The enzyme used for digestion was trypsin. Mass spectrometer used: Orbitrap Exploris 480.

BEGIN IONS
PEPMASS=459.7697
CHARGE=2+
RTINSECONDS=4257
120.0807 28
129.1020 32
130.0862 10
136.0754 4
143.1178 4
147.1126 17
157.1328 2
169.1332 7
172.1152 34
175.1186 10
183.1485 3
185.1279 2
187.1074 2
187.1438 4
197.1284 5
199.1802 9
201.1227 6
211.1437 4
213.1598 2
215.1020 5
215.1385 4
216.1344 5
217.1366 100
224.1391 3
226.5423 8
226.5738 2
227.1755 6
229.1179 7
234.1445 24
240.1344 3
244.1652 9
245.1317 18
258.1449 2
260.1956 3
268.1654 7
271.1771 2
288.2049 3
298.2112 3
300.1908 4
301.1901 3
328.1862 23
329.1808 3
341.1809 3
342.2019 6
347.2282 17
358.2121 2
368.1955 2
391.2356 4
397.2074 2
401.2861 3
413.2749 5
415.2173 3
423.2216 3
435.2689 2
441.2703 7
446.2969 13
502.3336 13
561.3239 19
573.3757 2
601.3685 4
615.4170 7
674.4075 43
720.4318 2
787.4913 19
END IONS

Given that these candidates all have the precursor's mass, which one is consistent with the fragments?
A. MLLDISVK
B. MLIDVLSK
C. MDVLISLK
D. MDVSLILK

Option: B; peptide: MLIDVLSK. Match counts for b and y ions: 7 for A, 9 for B, 4 for C and 3 for D.

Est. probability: 99%
Fragment matches: y1-H2O+ at 129.1020; y1-NH3+ at 130.0862; y1+ at 147.1126; internal DV-CO at 187.1074; internal LI-CO at 199.1802; internal LS at 201.1227; internal VL at 213.1598; internal DV at 215.1020; y4-NH3++ at 215.1385; y2-H2O+ at 216.1344; a2+ at 217.1366; internal LI at 227.1755; internal ID at 229.1179; y2+ at 234.1445; b2+ at 245.1317; internal VLS at 300.1908; internal IDV at 328.1862; internal LID at 342.2019; y3+ at 347.2282; b3+ at 358.2121; internal DVLS at 415.2173; internal LIDV at 441.2703; y4+ at 446.2969; y5+ at 561.3239; y6+ at 674.4075; y7+ at 787.4913